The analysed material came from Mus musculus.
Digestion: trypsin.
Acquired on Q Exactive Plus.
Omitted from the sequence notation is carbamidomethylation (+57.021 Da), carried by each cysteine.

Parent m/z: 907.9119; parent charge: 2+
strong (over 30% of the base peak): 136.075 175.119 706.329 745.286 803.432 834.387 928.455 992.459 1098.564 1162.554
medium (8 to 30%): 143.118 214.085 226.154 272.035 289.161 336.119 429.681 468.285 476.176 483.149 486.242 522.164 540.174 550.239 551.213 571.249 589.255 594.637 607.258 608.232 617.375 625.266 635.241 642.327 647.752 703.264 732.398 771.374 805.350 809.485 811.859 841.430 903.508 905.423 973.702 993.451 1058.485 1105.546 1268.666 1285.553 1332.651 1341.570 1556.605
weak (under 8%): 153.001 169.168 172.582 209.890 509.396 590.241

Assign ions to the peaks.
1098.564 (y(11)-CH4SO); 1162.554 (y(11)); 928.455 (y(9)-CH4SO); 136.075 (Imm-Y); 992.459 (y(9)); 706.329 (y(6)); 834.387 (y(7)); 175.119 (y(1)); 336.119 (b(3)); 1105.546 (y(10)); 486.242 (y(4)-CH4SO); 905.423 (y(8)); 841.430 (y(8)-CH4SO); 642.327 (y(6)-CH4SO); 522.164 (b(5)-H2O); 1268.666 (y(13)-CH4SO); 550.239 (y(4)); 476.176 (b(5)-CH4SO); 805.350 (b(8)-H2O); 635.241 (b(6)-H2O); 289.161 (y(2)); 540.174 (b(5)); 483.149 (b(4))

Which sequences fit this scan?
DGYM(+15.99)GIGLSAQGVNM(+15.99)NR (near certain)